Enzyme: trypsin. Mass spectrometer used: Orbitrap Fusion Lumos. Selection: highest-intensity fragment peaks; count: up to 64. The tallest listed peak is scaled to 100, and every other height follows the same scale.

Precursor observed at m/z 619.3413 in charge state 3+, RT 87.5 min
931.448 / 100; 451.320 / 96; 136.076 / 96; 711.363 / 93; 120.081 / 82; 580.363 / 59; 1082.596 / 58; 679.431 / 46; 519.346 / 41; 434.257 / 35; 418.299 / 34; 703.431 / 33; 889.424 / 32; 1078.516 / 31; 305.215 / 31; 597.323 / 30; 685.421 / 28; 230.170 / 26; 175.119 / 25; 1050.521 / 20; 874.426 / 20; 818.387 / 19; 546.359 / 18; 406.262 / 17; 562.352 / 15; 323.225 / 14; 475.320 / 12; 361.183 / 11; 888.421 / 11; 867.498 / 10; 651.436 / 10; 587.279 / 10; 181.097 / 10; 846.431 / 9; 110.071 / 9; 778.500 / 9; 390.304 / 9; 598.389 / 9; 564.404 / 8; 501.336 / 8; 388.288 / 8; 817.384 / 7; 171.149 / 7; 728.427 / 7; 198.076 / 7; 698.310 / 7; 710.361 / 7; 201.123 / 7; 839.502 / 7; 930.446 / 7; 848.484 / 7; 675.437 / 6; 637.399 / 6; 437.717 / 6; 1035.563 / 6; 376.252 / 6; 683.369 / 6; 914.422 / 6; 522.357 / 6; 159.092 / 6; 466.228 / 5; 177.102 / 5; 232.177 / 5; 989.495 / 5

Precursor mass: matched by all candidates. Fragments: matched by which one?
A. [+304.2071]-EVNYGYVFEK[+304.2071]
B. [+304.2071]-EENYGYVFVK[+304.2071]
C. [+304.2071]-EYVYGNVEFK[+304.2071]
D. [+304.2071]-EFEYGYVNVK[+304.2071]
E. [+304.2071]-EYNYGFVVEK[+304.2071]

The answer is E.

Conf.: 99%
Interpreted peaks:
y1 451.32
y2 580.36
y3 679.43
y4 778.50
b1 434.26
b2 597.32
b3 711.36
b4 874.43
b5 931.45
b6 1078.52
y2-H2O 562.35
b5-NH3 914.42
a1 406.26
a3 683.37
a4 846.43
a6 1050.52
immonium F 120.08
immonium Y 136.08
whole tag 305.22